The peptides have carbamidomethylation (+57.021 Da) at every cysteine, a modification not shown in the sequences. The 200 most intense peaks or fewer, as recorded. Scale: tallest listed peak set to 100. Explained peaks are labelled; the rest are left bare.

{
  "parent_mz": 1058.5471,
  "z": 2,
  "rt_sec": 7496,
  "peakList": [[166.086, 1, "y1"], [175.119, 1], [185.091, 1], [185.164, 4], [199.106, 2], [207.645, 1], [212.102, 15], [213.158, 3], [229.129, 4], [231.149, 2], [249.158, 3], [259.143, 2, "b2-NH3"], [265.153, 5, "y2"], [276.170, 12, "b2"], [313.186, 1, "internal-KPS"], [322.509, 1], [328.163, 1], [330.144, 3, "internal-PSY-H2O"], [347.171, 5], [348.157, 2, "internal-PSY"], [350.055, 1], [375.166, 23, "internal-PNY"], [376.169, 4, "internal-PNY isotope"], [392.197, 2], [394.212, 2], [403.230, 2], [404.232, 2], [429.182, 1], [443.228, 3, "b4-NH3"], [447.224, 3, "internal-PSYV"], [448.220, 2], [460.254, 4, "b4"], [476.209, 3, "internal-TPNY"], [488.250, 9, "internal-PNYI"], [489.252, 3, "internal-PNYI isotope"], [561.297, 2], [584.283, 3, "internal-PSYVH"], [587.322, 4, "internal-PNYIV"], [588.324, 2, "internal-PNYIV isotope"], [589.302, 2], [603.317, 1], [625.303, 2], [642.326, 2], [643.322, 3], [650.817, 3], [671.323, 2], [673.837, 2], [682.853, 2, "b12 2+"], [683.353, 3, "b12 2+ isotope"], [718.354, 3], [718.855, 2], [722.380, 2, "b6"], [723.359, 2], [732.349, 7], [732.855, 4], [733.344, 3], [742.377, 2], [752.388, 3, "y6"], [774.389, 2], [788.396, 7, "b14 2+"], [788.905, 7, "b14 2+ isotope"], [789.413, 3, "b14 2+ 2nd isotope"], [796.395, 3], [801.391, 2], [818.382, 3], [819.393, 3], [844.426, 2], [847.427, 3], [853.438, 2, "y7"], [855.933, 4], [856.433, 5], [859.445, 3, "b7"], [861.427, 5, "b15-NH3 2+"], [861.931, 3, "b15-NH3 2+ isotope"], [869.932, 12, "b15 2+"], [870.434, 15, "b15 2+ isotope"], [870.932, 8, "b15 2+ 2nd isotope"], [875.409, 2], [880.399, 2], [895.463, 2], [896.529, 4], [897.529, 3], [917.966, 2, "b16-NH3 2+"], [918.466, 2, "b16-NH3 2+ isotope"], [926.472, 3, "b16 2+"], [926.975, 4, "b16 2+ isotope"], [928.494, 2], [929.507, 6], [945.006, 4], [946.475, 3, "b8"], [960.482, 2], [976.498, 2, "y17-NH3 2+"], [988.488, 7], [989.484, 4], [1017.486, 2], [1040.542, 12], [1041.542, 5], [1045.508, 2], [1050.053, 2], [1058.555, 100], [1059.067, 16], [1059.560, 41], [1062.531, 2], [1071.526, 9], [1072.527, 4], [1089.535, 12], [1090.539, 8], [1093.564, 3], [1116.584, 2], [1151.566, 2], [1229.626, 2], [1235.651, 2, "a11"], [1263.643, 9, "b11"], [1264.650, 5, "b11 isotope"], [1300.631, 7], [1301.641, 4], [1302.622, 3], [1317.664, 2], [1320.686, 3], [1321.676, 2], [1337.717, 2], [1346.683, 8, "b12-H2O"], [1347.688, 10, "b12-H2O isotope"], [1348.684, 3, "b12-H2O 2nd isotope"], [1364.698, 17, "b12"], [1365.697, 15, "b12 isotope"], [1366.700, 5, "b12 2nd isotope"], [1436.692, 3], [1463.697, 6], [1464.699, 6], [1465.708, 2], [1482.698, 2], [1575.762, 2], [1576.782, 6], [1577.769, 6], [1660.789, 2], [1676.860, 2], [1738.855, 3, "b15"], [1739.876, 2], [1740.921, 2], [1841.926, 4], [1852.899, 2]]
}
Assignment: FKPSYVHSFGLTPNYIVF
P(correct): 99%
Also possible: n/a
Modifications: none; Theoretical neutral mass: 2115.0829 Da; Cleavages seen: 11 of 17; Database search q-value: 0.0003; Taxon: Homo sapiens; Stretches of unproven order: F1-K2, P3-S4, Y5-V6, F9-L11, P13-N14

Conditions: The analysed material came from Homo sapiens. Conditions of this sample: material: retinal pigment epithelium, organelle-enriched fraction; clinical group: early AMD (Minnesota Grading System stage 2). The protease here was trypsin. Recorded on Orbitrap Fusion Lumos.